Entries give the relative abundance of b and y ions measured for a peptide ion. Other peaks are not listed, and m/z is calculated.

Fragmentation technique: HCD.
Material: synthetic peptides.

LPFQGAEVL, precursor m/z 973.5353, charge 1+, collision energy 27
211.144 6 b2
231.170 1 y2
358.213 4 b3
486.271 31 b4
543.293 12 b5
614.330 28 b6
616.330 16 y6
743.372 74 b7
763.398 7 y7
842.441 100 b8
860.451 22 y8

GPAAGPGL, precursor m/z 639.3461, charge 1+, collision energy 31
155.081 11 b2
226.119 12 b3
286.176 100 y3
297.156 15 b4
343.198 86 y4
354.177 54 b5
414.235 37 y5
451.230 7 b6
485.272 4 y6
508.251 13 b7
582.325 4 y7

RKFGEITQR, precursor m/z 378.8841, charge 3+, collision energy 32
175.119 40 y1
202.616 3 y3(2+)
216.640 2 b3(2+)
245.150 3 b4(2+)
285.203 8 b2
303.178 20 y2
309.672 6 b5(2+)
366.214 2 b6(2+)
404.225 100 y3
432.272 3 b3
480.767 1 b8(2+)
489.293 11 b4
517.309 35 y4
618.336 39 b5
646.352 6 y5
703.373 8 y6
731.420 1 b6
850.442 2 y7

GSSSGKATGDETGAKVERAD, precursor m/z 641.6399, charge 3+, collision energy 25
134.045 2 y1
145.061 7 b2
319.125 5 b4
359.198 12 y6(2+)
361.183 7 y3
376.146 5 b5
394.717 10 y7(2+)
423.227 24 y8(2+)
473.751 100 y9(2+)
489.212 3 b11(2+)
490.226 15 y4
504.241 10 b6
538.273 64 y10(2+)
539.736 8 b12(2+)
568.247 5 b13(2+)
575.278 15 b7
589.294 46 y5
595.786 4 y11(2+)
603.765 4 b14(2+)
624.297 31 y12(2+)
667.813 7 b15(2+)
674.821 39 y13(2+)
676.326 6 b8
710.339 84 y14(2+)
717.389 22 y6
774.387 13 y15(2+)
781.868 3 b17(2+)
788.426 6 y7
802.897 27 y16(2+)
845.448 13 y8
846.413 20 y17(2+)
848.374 20 b10
889.929 10 y18(2+)
946.495 3 y9
977.417 19 b11
1078.465 5 b12
1135.486 2 b13
1206.523 9 b14

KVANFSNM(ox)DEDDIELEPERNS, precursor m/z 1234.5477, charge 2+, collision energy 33
299.208 6 b3
376.194 15 y3
413.251 3 b4
505.237 4 y4
560.319 9 b5
602.289 100 y5
647.351 4 b6
731.332 27 y6
761.394 5 b7
844.416 24 y7
973.458 23 y8
1023.456 4 b9
1086.543 24 y9
1201.570 15 y10
1267.526 3 b11
1316.596 5 y11
1445.639 5 y12

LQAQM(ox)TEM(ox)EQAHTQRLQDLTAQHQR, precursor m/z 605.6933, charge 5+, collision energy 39
175.119 84 y1
242.150 47 b2
303.178 26 y2
440.236 35 y3
568.295 24 y4
588.281 17 b5
605.320 100 y10(2+)
639.332 31 y5
740.380 21 y6
747.400 24 y12(2+)
762.360 12 b19(3+)
797.924 41 y13(2+)
853.464 18 y7
866.453 38 y14(2+)
901.972 42 y15(2+)
966.001 20 y16(2+)
968.491 14 y8

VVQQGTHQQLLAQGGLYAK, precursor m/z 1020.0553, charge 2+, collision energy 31
147.113 39 y1
199.144 25 b2
218.150 70 y2
327.203 36 b3
381.213 100 y3
455.261 11 b4
494.297 20 y4
503.757 10 b9(2+)
512.283 4 b5
551.319 27 y5
560.299 20 b10(2+)
608.340 92 y6
613.330 7 b6
616.841 13 b11(2+)
652.359 15 b12(2+)
713.894 22 y13(2+)
716.389 9 b13(2+)
736.399 44 y7
744.900 15 b14(2+)
750.389 34 b7
764.418 10 y14(2+)
773.410 23 b15(2+)
792.928 19 y15(2+)
807.436 86 y8
829.952 4 b16(2+)
856.958 11 y16(2+)
878.448 38 b8
911.484 4 b17(2+)
920.520 45 y9
920.987 20 y17(2+)
970.521 19 y18(2+)
1006.506 45 b9
1033.604 33 y10
1119.591 55 b10
1161.663 32 y11
1232.675 54 b11
1289.721 29 y12
1303.712 41 b12
1426.780 28 y13
1431.770 25 b13
1488.792 6 b14
1527.828 11 y14
1545.813 17 b15
1584.849 24 y15
1658.897 16 b16
1712.908 4 y16
1821.961 7 b17

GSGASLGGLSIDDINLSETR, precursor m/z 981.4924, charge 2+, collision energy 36
145.061 8 b2
175.119 25 y1
202.082 17 b3
273.119 11 b4
276.167 58 y2
360.151 12 b5
405.209 11 y3
473.235 3 b6
492.241 34 y4
530.257 2 b7
587.278 3 b8
588.299 2 y10(2+)
605.325 17 y5
719.368 38 y6
832.452 95 y7
947.479 72 y8
1062.506 60 y9
1175.590 38 y10
1262.622 100 y11
1357.659 3 b15
1375.706 19 y12
1432.728 36 y13
1489.749 100 y14
1602.833 18 y15
1689.865 9 y16

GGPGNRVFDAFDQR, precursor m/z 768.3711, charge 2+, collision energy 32
175.119 9 y1
212.103 1 b3
269.124 4 b4
303.178 100 y2
383.167 1 b5
418.204 1 y3
539.268 3 b6
565.273 1 y4
617.286 1 b12(2+)
636.310 38 y5
638.337 1 b7
711.350 1 y12(2+)
751.337 7 y6
785.405 3 b8
898.405 7 y7
900.432 44 b9
971.469 5 b10
997.474 6 y8
1118.538 4 b11
1233.565 67 b12
1361.623 3 b13

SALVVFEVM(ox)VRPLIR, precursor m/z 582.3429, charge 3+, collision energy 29
159.076 8 b2
175.119 2 y1
272.160 32 b3
327.724 1 y5(2+)
371.229 14 b4
377.258 1 y6(2+)
450.776 1 y7(2+)
470.297 3 b5
498.340 1 y4
500.310 6 y8(2+)
564.832 10 y9(2+)
617.366 1 b6
638.366 56 y10(2+)
687.900 100 y11(2+)
737.434 43 y12(2+)
746.408 1 b7
793.976 11 y13(2+)
829.495 1 y14(2+)

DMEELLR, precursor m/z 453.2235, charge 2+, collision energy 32
175.119 30 y1
247.075 15 b2
288.203 14 y2
376.117 2 b3
395.710 1 y6(2+)
401.287 21 y3
505.160 1 b4
530.330 47 y4
659.372 100 y5
790.413 2 y6

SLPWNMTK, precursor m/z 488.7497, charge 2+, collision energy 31
147.113 7 y1
201.123 13 b2
248.160 4 y2
298.176 1 b3
379.201 4 y3
388.692 100 y6(2+)
445.234 1 y7(2+)
493.244 17 y4
679.323 25 y5
776.376 52 y6